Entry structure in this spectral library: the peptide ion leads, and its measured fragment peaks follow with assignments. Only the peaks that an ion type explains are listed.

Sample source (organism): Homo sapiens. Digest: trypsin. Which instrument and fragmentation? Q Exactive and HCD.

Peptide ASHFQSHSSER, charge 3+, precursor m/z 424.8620
(110.07,999) immonium H
(120.08,277) immonium F
(131.08,81) a2
(159.08,63) b2
(175.12,230) y1
(296.14,70) b3
(372.17,101) y9+++
(391.19,95) y3
(478.23,306) y4
(489.22,86) y8++
(615.28,56) y5
(702.32,106) y6
Match confidence: 99%